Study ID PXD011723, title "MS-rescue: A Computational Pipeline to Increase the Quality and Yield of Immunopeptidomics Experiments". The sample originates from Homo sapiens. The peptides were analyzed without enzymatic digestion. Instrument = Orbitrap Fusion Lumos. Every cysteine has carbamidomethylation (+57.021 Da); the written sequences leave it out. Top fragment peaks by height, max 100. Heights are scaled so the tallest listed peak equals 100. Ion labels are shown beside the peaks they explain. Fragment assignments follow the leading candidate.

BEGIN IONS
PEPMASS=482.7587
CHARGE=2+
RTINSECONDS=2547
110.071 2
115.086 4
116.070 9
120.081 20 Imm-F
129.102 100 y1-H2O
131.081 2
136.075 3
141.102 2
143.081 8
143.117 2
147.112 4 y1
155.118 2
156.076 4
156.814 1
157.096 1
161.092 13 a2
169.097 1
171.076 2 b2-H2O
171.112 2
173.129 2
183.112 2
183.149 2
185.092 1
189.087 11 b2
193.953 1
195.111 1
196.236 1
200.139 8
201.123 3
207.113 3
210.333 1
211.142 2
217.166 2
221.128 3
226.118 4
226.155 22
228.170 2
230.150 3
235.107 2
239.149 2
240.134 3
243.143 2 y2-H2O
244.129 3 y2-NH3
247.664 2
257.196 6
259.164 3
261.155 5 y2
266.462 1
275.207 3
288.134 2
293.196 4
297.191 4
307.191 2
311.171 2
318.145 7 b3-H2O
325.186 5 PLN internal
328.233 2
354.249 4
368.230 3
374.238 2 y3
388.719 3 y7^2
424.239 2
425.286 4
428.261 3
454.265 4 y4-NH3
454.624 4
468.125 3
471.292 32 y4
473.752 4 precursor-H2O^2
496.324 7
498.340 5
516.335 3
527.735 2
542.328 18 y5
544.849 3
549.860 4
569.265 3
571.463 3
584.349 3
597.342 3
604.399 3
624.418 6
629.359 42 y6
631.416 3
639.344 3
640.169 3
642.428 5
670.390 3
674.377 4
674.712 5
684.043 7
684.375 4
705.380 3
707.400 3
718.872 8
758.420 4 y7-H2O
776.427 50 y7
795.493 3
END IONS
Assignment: STFSAPLNK
P(correct): 99%
Modified residues: none; Chemical formula: C43H69N11O14; Matched intensity: 56%; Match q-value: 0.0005; Residues the ladder does not order: S1-T2